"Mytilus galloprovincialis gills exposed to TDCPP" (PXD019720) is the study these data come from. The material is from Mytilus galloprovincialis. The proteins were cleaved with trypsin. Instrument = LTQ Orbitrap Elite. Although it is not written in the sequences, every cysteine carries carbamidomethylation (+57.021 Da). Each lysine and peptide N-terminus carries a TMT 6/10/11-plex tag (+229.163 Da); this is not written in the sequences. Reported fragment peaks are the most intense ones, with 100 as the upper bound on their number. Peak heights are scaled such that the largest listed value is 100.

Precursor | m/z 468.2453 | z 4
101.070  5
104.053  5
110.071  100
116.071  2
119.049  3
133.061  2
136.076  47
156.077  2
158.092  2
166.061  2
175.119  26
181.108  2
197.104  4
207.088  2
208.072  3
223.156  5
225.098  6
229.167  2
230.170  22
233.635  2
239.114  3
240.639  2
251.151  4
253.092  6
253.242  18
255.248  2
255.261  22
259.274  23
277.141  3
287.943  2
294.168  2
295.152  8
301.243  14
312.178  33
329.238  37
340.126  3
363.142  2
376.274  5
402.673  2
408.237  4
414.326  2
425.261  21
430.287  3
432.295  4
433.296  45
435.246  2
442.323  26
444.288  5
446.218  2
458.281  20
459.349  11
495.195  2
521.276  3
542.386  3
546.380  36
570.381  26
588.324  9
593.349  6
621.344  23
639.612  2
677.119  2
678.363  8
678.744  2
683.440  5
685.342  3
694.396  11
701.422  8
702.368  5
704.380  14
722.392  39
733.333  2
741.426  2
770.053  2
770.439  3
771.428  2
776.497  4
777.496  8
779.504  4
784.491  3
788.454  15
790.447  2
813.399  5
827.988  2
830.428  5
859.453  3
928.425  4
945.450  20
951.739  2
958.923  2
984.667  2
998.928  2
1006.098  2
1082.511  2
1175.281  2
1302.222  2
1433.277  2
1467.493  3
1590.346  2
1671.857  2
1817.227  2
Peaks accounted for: 175.119 y1, 312.178 y2, 425.261 y3, 588.324 y4, 702.368 y5, 830.428 y6, 945.450 y7, 1082.511 y8, 329.238 b1, 442.323 b2, 570.381 b3, 701.422 b4, 788.454 b5, 158.092 y1-17, 294.168 y2-18, 295.152 y2-17, 408.237 y3-17, 685.342 y5-17, 813.399 y6-17, 928.425 y7-17, 770.439 b5-18, 771.428 b5-17, 301.243 a1, 414.326 a2, 542.386 a3, 197.104 internal-SH-28, 207.088 internal-SH-18, 223.156 internal-LH-28, 225.098 internal-SH, 251.151 internal-LH, 253.092 internal-HD, 340.126 internal-SHD, 495.195 internal-HDQN, 101.070 imm Q, 104.053 imm M, 110.071 imm H, 136.076 imm Y, 230.170 tag ion
Best candidate: VLQMSHDQNYLHR, probability 99%
Modifications: only the fixed ones
Formula: C78[13C]4H129N24[15N]O23S
Calculated monoisotopic mass: 1868.9518 Da
Share of listed intensity explained: 55%
Bonds covered: 12 of 12
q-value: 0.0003
Source protein: Serine/threonine-protein phosphatase 2A regulatory subunit A (MGAL_10B028679, A0A8B6HB25)
Position in protein: 487-499
Precursor neutral mass: 1868.952 Da
Residues whose order the peaks leave open: none